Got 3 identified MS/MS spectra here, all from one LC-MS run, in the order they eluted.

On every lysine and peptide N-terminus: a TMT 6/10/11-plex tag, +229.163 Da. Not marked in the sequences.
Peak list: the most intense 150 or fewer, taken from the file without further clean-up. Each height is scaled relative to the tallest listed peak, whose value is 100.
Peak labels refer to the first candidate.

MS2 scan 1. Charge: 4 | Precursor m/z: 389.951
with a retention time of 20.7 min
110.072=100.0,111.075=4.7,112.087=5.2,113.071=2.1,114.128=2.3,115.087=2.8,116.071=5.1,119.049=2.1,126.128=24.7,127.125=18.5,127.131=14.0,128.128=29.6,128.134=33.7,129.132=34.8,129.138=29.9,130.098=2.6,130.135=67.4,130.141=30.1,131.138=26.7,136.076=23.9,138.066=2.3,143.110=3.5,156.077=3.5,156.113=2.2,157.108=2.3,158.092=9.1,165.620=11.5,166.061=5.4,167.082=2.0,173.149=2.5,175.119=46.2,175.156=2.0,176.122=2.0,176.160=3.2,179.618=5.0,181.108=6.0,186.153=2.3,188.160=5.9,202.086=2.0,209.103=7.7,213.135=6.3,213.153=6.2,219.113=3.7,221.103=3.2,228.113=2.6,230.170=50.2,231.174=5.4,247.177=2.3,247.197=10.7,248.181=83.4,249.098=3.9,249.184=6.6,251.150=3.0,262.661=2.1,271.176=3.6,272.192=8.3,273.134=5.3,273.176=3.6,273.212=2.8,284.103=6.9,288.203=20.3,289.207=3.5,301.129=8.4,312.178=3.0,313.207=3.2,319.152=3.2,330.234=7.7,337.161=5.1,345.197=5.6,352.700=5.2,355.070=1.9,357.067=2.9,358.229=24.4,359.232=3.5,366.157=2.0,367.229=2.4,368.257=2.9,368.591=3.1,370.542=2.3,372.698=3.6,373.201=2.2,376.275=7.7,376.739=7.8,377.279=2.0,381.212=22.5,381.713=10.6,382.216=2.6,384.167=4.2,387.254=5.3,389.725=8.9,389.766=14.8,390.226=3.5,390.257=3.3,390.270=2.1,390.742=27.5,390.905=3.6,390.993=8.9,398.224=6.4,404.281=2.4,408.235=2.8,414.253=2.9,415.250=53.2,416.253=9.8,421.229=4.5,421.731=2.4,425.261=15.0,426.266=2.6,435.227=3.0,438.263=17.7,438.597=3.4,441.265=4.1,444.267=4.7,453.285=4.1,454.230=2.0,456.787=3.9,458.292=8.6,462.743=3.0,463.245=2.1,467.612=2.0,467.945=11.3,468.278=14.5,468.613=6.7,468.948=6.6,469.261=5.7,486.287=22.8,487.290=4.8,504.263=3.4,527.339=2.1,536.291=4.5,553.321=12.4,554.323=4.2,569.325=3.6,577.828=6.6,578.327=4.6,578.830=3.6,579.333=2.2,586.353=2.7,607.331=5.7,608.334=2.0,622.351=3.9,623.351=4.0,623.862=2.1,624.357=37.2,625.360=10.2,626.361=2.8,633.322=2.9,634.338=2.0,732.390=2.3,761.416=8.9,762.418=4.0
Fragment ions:
- y1+ +R, 175.119
- y2+ +L, 288.203
- y3+ +H, 425.261
- y3++, 213.135
- y4+ +Q, 553.321
- y5+ +A, 624.357
- y6+ +H, 761.416
- y6++, 381.212
- y7++ +Y, 462.743
- b1+ +Q, 358.229
- b2+ +G, 415.250
- b3+ +A, 486.287
- b4+ +M[+15.9949], 633.322
- y1-H2O+, 157.108
- y1-NH3+, 158.092
- y2-NH3+, 271.176
- y3-NH3+, 408.235
- y4-NH3+, 536.291
- y5-NH3+, 607.331
- y6-NH3++, 372.698
- y7-NH3++, 454.230
- b2-NH3+, 398.224
- b3-H2O+, 468.278
- b3-NH3+, 469.261
- b4-CH4SO+, 569.325
- b5-CH4SO+, 732.390
- a1+, 330.234
- a2+, 387.254
- a3+, 458.292
- internal HA-CO, 181.108
- internal HA, 209.103
- internal HL, 251.150
- internal YH-CO, 273.134
- internal YH, 301.129
- internal HAQ, 337.161
- immonium H, 110.072
- immonium R-NH3, 112.087
- immonium Y, 136.076
- cleaved tag, 230.170
- tag reporter, 126.128
- tag reporter, 127.125
- tag reporter, 127.131
- tag reporter, 128.128
- tag reporter, 128.134
- tag reporter, 129.132
- tag reporter, 129.138
- tag reporter, 130.135
- tag reporter, 130.141
- tag reporter, 131.138
- immonium H M+1, 111.075
- y1+ M+1, 176.122
- cleaved tag M+1, 231.174
- y2+ M+1, 289.207
- b1+ M+1, 359.232
- y6-NH3++ M+1, 373.201
- y6++ M+1, 381.713
- y6++ M+2, 382.216
- b2+ M+1, 416.253
- y3+ M+1, 426.266
- y7++ M+1, 463.245
- b3+ M+1, 487.290
- y4+ M+1, 554.323
- y5-NH3+ M+1, 608.334
- y5+ M+1, 625.360
- y5+ M+2, 626.361
- y6+ M+1, 762.418
Candidate sequences:
- QGAM[+15.9949]YHAQHLR (prob. 0.99)
PTMs: oxidation on M4
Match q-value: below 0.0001
Precursor neutral mass: 1555.775 Da

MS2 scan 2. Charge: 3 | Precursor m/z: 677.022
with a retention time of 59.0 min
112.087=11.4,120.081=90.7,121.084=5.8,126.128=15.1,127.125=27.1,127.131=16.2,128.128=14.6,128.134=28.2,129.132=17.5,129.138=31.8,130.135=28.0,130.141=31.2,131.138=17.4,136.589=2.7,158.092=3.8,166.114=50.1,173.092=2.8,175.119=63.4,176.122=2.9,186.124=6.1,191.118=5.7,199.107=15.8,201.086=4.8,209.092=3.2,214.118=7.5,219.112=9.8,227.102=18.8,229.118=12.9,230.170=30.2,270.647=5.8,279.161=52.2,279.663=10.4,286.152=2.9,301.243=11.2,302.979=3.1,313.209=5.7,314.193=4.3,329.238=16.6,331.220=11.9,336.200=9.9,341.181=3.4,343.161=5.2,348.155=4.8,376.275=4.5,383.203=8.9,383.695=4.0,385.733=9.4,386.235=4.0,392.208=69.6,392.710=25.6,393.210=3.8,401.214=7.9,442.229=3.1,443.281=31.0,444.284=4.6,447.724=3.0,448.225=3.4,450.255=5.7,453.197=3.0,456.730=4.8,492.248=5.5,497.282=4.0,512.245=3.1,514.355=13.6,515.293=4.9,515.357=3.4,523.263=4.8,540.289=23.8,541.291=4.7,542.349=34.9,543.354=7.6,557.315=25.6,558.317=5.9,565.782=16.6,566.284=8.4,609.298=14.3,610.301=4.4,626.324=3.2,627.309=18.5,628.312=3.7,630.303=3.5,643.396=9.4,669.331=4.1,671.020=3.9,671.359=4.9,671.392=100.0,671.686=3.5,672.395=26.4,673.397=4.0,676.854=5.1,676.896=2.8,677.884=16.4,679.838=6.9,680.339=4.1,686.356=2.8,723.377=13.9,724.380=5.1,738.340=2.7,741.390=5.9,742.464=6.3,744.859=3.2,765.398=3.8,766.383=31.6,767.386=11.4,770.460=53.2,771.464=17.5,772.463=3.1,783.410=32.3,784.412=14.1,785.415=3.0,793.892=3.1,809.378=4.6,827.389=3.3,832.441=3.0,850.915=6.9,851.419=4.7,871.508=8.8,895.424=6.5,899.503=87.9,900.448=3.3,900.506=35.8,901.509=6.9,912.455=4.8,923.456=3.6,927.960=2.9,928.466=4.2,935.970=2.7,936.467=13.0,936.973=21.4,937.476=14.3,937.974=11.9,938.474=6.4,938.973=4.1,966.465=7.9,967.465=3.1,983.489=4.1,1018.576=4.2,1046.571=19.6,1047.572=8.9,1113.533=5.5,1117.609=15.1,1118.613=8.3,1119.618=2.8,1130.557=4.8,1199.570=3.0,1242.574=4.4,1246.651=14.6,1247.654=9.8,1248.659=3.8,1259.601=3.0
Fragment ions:
- y1+ +R, 175.119
- y2+ +R, 331.220
- y2++, 166.114
- y4+ +PE, 557.315
- y4++, 279.161
- y5+ +E, 686.356
- y6+ +P, 783.410
- y6++, 392.208
- y7+ +E, 912.455
- y7++, 456.730
- y8+ +A, 983.489
- y8++, 492.248
- y9+ +F, 1130.557
- y9++, 565.782
- y10+ +E, 1259.601
- y10++, 630.303
- y11++ +V, 679.838
- y13++ +VE, 793.892
- y14++ +N, 850.915
- b1+ +V, 329.238
- b2+ +N, 443.281
- b3+ +V, 542.349
- b4+ +E, 671.392
- b5+ +V, 770.460
- b6+ +E, 899.503
- b7+ +F, 1046.571
- b8+ +A, 1117.609
- b9+ +E, 1246.651
- y1-NH3+, 158.092
- y2-H2O+, 313.209
- y2-NH3+, 314.193
- y4-NH3+, 540.289
- y4-NH3++, 270.647
- y5-NH3+, 669.331
- y6-H2O+, 765.398
- y6-NH3+, 766.383
- y6-H2O++, 383.203
- y6-NH3++, 383.695
- y7-NH3+, 895.424
- y7-H2O++, 447.724
- y8-NH3+, 966.465
- y9-NH3+, 1113.533
- y10-NH3+, 1242.574
- a1+, 301.243
- a3+, 514.355
- a4+, 643.396
- a5+, 742.464
- a6+, 871.508
- a7+, 1018.576
- precursor-H2O+++, 671.020
- internal AE-CO, 173.092
- internal NV-CO, 186.124
- internal FA-CO, 191.118
- internal EP-CO, 199.107
- internal AE, 201.086
- internal EP-H2O, 209.092
- internal NV, 214.118
- internal FA, 219.112
- internal EP, 227.102
- internal VE, 229.118
- internal ER, 286.152
- internal NVE, 343.161
- internal EFA, 348.155
- internal NVEV, 442.229
- internal EPEP, 453.197
- internal EPER, 512.245
- internal PEPER, 609.298
- immonium R-NH3, 112.087
- immonium F, 120.081
- cleaved tag, 230.170
- tag reporter, 126.128
- tag reporter, 127.125
- tag reporter, 127.131
- tag reporter, 128.128
- tag reporter, 128.134
- tag reporter, 129.132
- tag reporter, 129.138
- tag reporter, 130.135
- tag reporter, 130.141
- tag reporter, 131.138
- immonium F M+1, 121.084
- y1+ M+1, 176.122
- y4++ M+1, 279.663
- y6++ M+1, 392.710
- y6++ M+2, 393.210
- b2+ M+1, 444.284
- a3+ M+1, 515.357
- y4-NH3+ M+1, 541.291
- b3+ M+1, 543.354
- y4+ M+1, 558.317
- y9++ M+1, 566.284
- internal PEPER M+1, 610.301
- precursor-H2O+++ M+1, 671.359
- b4+ M+1, 672.395
- b4+ M+2, 673.397
- y11++ M+1, 680.339
- y6-NH3+ M+1, 767.386
- b5+ M+1, 771.464
- b5+ M+2, 772.463
- y6+ M+1, 784.412
- y6+ M+2, 785.415
- y14++ M+1, 851.419
- b6+ M+1, 900.506
- b6+ M+2, 901.509
- y8-NH3+ M+1, 967.465
- b7+ M+1, 1047.572
- b8+ M+1, 1118.613
- b8+ M+2, 1119.618
- b9+ M+1, 1247.654
- b9+ M+2, 1248.659
Candidate sequences:
- VNVEVEFAEPEPERR (prob. 0.99)
PTMs: only the fixed ones
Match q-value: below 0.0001
Precursor neutral mass: 2028.044 Da

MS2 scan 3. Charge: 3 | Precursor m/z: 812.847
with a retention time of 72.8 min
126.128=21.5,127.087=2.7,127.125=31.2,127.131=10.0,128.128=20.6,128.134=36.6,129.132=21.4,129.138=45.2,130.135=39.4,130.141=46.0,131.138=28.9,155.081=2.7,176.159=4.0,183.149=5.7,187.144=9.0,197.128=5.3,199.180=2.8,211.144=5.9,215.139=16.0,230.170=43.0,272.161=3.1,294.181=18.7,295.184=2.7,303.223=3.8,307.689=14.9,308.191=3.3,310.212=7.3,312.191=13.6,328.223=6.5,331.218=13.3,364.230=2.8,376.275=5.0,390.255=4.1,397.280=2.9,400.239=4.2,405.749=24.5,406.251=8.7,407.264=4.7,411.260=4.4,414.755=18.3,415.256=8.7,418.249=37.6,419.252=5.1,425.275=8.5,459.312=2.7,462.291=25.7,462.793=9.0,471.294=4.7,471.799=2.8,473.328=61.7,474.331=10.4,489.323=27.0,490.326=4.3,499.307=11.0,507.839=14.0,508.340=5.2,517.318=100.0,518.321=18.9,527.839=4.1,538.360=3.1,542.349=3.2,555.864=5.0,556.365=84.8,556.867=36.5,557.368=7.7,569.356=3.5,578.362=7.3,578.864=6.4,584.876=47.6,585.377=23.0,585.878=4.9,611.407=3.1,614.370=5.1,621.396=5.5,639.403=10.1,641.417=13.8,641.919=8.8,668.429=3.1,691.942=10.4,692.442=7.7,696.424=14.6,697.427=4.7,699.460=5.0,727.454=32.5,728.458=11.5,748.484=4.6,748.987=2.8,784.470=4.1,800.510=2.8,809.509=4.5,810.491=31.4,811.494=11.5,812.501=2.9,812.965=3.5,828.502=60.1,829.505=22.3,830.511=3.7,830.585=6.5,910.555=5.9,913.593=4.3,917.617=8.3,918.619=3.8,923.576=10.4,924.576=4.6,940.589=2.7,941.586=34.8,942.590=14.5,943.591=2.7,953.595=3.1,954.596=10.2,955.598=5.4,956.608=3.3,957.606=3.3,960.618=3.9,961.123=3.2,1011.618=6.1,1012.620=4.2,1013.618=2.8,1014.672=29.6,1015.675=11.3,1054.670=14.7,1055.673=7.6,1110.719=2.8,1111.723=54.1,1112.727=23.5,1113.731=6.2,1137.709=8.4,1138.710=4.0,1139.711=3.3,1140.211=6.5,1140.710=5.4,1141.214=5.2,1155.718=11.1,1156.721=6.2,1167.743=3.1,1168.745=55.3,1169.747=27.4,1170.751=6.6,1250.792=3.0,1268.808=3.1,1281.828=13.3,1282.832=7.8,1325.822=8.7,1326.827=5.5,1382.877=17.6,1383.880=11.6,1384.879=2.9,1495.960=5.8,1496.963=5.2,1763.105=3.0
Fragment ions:
- y1+ +K, 376.275
- y2+ +P, 473.328
- y3+ +K, 830.585
- y4+ +S, 917.617
- y4++, 459.312
- y5+ +P, 1014.672
- y5++, 507.839
- y6+ +P, 1111.723
- y6++, 556.365
- y7+ +G, 1168.745
- y7++, 584.876
- y8+ +L, 1281.828
- y8++, 641.417
- y9+ +T, 1382.877
- y9++, 691.942
- y10+ +I, 1495.960
- y10++, 748.484
- y14++, 960.618
- b1+ +T, 331.218
- b2+ +S, 418.249
- b3+ +V, 517.318
- b4+ +P, 614.370
- b5+ +I, 727.454
- b6+ +T, 828.502
- b7+ +I, 941.586
- b8+ +I, 1054.670
- b9+ +T, 1155.718
- b10+ +L, 1268.808
- b11+ +G, 1325.822
- b2-H2O+, 400.239
- b3-H2O+, 499.307
- b6-H2O+, 810.491
- b7-H2O+, 923.576
- b9-H2O+, 1137.709
- b10-H2O+, 1250.792
- a1+, 303.223
- a2+, 390.255
- a3+, 489.323
- a5+, 699.460
- a6+, 800.510
- a7+, 913.593
- internal GP-CO, 127.087
- internal GP, 155.081
- internal PI-CO, 183.149
- internal IT-CO, 187.144
- internal VP, 197.128
- internal PI, 211.144
- internal IT, 215.139
- internal TLG, 272.161
- internal PIT-H2O, 294.181
- internal VPI, 310.212
- internal PIT, 312.191
- internal ITI, 328.223
- internal VPIT, 411.260
- internal PITI, 425.275
- internal PITII, 538.360
- internal PSK, 542.349
- internal PPSK, 639.403
- cleaved tag, 230.170
- tag reporter, 126.128
- tag reporter, 127.125
- tag reporter, 127.131
- tag reporter, 128.128
- tag reporter, 128.134
- tag reporter, 129.132
- tag reporter, 129.138
- tag reporter, 130.135
- tag reporter, 130.141
- tag reporter, 131.138
- internal PIT-H2O M+1, 295.184
- b2+ M+1, 419.252
- y2+ M+1, 474.331
- a3+ M+1, 490.326
- y5++ M+1, 508.340
- b3+ M+1, 518.321
- y6++ M+1, 556.867
- y6++ M+2, 557.368
- y7++ M+1, 585.377
- y7++ M+2, 585.878
- y8++ M+1, 641.919
- y9++ M+1, 692.442
- b5+ M+1, 728.458
- y10++ M+1, 748.987
- b6-H2O+ M+1, 811.494
- b6-H2O+ M+2, 812.501
- b6+ M+1, 829.505
- b6+ M+2, 830.511
- y4+ M+1, 918.619
- b7-H2O+ M+1, 924.576
- b7+ M+1, 942.590
- b7+ M+2, 943.591
- y14++ M+1, 961.123
- y5+ M+1, 1015.675
- b8+ M+1, 1055.673
- y6+ M+1, 1112.727
- y6+ M+2, 1113.731
- b9-H2O+ M+1, 1138.710
- b9-H2O+ M+2, 1139.711
- b9+ M+1, 1156.721
- y7+ M+1, 1169.747
- y7+ M+2, 1170.751
- y8+ M+1, 1282.832
- b11+ M+1, 1326.827
- y9+ M+1, 1383.880
- y9+ M+2, 1384.879
- y10+ M+1, 1496.963
Candidate sequences:
- TSVPITIITLGPPSKPK (prob. 0.99)
PTMs: only the fixed ones
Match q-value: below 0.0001
Precursor neutral mass: 2435.519 Da

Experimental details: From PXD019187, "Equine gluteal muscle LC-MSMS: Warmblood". The sample originates from Equus caballus. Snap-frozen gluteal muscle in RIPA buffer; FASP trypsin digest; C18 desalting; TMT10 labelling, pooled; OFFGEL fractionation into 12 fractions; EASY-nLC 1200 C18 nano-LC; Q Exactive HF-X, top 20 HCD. Conditions of this sample: strain: Warmblood; material: gluteus medius muscle; mixed groups: myofibrillar myopathy and control horses in one TMT10 set; extract: RIPA buffer protein extract, tryptic peptides. Protein digestion was performed with trypsin.